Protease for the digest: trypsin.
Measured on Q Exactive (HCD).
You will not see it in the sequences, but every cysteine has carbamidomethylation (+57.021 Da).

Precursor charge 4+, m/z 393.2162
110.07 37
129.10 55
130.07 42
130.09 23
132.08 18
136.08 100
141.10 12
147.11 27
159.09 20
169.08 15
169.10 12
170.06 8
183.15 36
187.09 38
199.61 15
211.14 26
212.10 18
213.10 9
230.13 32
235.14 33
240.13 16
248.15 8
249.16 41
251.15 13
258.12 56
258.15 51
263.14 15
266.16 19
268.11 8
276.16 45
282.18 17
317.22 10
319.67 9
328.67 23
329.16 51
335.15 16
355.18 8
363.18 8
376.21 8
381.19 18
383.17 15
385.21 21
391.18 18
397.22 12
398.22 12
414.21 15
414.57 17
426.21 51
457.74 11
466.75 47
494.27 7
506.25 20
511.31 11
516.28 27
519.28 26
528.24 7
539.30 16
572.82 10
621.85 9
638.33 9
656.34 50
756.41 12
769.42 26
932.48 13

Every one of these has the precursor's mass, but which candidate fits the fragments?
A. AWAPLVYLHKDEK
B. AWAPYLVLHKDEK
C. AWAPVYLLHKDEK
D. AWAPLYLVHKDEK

A, namely AWAPLVYLHKDEK. Matched b and y ions by option: 17 for A, 13 for B, 13 for C and 13 for D.

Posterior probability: 99%
Fragment matches:
136.08 → Y immonium
258.12 → b2
129.10 → y1-H2O
329.16 → b3
426.21 → b4
258.15 → y2-H2O
656.34 → y5
466.75 → y7++
276.16 → y2
187.09 → y3-H2O++
110.07 → H immonium
183.15 → int(PL-CO)
235.14 → int(VY-CO)
230.13 → a2
147.11 → y1
516.28 → y8++
519.28 → y4
211.14 → int(PL)
769.42 → y6
328.67 → y5++
130.09 → y1-NH3
385.21 → y6++
159.09 → W immonium
266.16 → int(HK)
381.19 → int(HKD)
391.18 → y3
414.57 → y10+++
282.18 → int(APL)
539.30 → b5
263.14 → int(VY)
414.21 → int(YLH)
932.48 → y7
251.15 → int(LH)
169.10 → int(AP)
398.22 → a4
141.10 → int(AP-CO)
457.74 → y7-H2O++
511.31 → a5
572.82 → y9++
638.33 → y5-H2O
319.67 → y5-H2O++
376.21 → y6-H2O++
355.18 → int(WAP)
494.27 → int(LHKD)